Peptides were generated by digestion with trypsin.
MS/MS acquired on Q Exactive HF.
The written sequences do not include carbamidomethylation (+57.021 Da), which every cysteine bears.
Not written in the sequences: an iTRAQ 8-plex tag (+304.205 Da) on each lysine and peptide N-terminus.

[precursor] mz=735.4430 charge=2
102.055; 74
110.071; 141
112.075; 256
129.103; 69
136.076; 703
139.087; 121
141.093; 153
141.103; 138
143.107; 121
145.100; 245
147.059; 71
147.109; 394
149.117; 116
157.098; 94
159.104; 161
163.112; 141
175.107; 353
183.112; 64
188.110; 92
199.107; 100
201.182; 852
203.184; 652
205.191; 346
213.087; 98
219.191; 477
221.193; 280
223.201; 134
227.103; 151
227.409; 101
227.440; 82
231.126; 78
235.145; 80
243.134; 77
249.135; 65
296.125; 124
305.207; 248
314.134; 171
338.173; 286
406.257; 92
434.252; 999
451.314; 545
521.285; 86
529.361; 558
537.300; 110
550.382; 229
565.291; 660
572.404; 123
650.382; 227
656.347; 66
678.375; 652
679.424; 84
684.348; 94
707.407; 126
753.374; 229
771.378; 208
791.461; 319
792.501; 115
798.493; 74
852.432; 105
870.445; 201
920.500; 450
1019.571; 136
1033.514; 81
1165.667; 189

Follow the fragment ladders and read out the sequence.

Precursor m/z 735.4430, charge 2+, neutral mass 1468.871 Da.

Reading from the C-terminal end, the y series starts at water plus a proton (19.018):
y1 451.314: +432.296 = K(+304.21)
y2 550.382: +99.068 = V
y3 679.424: +129.042 = E
y4 792.501: +113.077 = L/I
Whole peptide (MH+) minus the last y ion: 677.38 = an unassigned stretch

b ions in order from the N-terminus, measured from a proton (1.007):
b1 434.252: +433.245 = E with the terminal +304.21
b2 565.291: +131.039 = M
b3 678.375: +113.084 = L/I
b4 791.461: +113.086 = L/I
b5 920.500: +129.039 = E
b6 1019.571: +99.071 = V
MH+ - H2O - last b ion: 432.30 = K(+304.21)

The spectrum matches EMLLEVK, whose calculated mass is 1468.878 Da. Telling L from I takes more than these masses.

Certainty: high, 99%
Fragment matches: y1 = 451.314, y2 = 550.382, y3 = 679.424, y4 = 792.501, b1 = 434.252, b2 = 565.291, b3 = 678.375, b4 = 791.461, b5 = 920.500, b6 = 1019.571, a1 = 406.257, a2 = 537.300, a3 = 650.382, immonium E = 102.055